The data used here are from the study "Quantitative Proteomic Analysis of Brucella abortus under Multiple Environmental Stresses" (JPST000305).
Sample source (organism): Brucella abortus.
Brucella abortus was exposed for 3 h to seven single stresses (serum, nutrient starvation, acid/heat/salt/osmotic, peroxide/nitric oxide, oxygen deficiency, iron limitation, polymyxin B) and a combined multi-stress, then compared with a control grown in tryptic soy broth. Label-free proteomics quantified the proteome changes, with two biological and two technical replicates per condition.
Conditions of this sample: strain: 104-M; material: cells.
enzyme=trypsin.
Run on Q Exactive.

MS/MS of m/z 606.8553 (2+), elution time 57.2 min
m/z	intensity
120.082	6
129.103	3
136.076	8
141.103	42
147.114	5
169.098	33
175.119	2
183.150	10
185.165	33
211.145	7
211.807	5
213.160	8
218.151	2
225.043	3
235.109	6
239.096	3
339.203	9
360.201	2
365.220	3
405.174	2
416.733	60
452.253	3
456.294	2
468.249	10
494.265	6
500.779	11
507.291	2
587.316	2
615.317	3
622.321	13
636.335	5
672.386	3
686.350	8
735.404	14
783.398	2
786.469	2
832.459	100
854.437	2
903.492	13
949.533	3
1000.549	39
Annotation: y1 (147.114), y2 (218.151), y3 (365.220), y4 (494.265), y5 (622.321), y6 (735.404), y7 (832.459), y7 2+ (416.733), y8 (903.492), y8 2+ (452.253), y9 (1000.549), y9 2+ (500.779), b2 (213.160), y1-H2O (129.103), a2 (185.165), int(PA-CO) (141.103), int(PA) (169.098), int(IP-CO) (183.150), int(IP) (211.145), int(PLQ) (339.203), int(PLQE) (468.249), int(PAPLQ) (507.291), int(PLQEF) (615.317), int(PAPLQE) (636.335), int(PLQEFA) (686.350), immonium F (120.082)
Assignment: VIPAPLQEFAK [99%]
Elemental formula: C58H93N13O15
Theoretical neutral mass: 1211.6914 Da
Precursor mass error: +3.8 ppm
Source protein: Probable sugar-binding periplasmic protein (BruAb2_0537, O06875)
Protein positions: 123-133
Protein's organism: Brucella abortus
Observed mass: 1211.696 Da
Order taken from the database: V1-I2